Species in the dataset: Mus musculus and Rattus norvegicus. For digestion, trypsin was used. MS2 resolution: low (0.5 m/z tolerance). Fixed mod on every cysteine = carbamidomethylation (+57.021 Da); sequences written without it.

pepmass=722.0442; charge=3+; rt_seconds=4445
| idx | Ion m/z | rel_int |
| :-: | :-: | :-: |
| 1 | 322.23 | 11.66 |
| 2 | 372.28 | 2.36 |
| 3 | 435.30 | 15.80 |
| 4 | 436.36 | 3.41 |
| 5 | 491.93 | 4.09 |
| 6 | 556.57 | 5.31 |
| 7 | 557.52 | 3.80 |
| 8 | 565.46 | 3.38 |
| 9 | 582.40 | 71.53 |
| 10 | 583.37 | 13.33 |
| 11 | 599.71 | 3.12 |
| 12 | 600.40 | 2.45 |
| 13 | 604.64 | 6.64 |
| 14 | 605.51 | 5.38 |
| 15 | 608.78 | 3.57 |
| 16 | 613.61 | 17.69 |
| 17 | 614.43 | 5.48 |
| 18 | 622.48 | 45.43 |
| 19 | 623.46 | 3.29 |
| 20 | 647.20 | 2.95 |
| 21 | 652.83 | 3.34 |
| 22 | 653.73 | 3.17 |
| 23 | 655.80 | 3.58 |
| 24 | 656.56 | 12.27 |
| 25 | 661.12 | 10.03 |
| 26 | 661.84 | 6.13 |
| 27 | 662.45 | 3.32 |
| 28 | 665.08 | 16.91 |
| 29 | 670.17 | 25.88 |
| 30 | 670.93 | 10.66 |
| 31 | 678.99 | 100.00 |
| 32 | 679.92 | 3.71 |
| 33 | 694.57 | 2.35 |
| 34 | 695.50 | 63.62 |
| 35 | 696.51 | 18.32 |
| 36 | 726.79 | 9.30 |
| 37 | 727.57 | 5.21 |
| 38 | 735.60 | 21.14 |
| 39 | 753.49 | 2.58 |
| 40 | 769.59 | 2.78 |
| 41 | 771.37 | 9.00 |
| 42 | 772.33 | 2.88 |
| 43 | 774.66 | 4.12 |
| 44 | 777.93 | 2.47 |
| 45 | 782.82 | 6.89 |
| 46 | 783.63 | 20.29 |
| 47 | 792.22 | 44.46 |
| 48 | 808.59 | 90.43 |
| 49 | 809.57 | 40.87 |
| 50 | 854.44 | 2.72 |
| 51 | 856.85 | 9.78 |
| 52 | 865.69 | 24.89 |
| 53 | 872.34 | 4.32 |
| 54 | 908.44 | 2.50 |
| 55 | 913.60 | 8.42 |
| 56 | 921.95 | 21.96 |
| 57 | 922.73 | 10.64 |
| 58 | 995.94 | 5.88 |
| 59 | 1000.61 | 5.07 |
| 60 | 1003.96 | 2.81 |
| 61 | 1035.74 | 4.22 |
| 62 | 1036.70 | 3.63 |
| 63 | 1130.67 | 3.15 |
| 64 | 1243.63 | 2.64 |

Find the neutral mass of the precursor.
Applying (m/z − 1.00728) × 3 yields 2163.111 Da.

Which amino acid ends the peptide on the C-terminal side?
Arginine, i.e. R.

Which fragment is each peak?
- 322.23: y2 +FR
- 435.30: y3 +I
- 582.40: y4 +F
- 695.50: y5 +L
- 808.59: y6 +L
- 1035.74: y8 +NI
- 771.37: b7
- 872.34: b8 +T
- 1000.61: b9 +Q
- 1243.63: b11 +EN
- 622.48: b11++
- 678.99: b12++ +I
- 735.60: b13++ +L
- 792.22: b14++ +L
- 865.69: b15++ +F
- 921.95: b16++ +I
- 854.44: b8-H2O
- 613.61: b11-H2O++
- 436.36: y3 13C
- 583.37: y4 13C
- 696.51: y5 13C
- 772.33: b7 13C
- 809.57: y6 13C

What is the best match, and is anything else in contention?
SANFHDVTQENILLFIFR
Confidence: 0.99